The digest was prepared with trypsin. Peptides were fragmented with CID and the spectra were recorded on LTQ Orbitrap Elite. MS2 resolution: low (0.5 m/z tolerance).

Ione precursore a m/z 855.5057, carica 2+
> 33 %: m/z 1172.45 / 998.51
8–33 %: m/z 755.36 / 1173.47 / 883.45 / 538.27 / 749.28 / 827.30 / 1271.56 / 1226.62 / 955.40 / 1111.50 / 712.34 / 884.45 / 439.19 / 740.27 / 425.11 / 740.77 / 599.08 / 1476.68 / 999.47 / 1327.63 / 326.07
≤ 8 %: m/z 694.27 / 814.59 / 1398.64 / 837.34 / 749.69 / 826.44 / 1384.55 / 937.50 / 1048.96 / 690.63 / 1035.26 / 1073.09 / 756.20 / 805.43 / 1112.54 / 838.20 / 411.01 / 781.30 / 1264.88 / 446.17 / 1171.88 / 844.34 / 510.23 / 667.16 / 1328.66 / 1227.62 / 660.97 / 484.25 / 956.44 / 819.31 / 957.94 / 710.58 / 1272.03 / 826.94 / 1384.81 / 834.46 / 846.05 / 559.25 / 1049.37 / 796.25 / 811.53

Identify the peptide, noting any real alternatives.
VLVATDIDGAPVILVSK
Certainty: 99%

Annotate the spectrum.
446.17,y4
484.25,b5
559.25,y5
599.08,b6
694.27,b7-H2O
712.34,b7
749.28,y15²⁺
755.36,y7
756.20,y7+i
826.44,y8
827.30,b8
883.45,y9
937.50,b10-H2O
955.40,b10
956.44,b10+i
998.51,y10
999.47,y10+i
1111.50,y11
1112.54,y11+i
1226.62,y12
1227.62,y12+i
1327.63,y13
1328.66,y13+i
1398.64,y14
1476.68,b15

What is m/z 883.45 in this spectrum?
The ion at m/z 883.45 is y9, corresponding to the last 9 residues (GAPVILVSK), charge 1+.

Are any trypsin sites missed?
None present.

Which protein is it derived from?
CREG-like beta-barrel domain-containing protein (GGE66_006563, A0A7X0A0J3, Rhizobium leguminosarum), residues 46 to 62 (shared; other genes: 1).

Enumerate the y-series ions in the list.
y4, y5, y7, y8, y9, y10, y11, y12, y13, y14 and y15.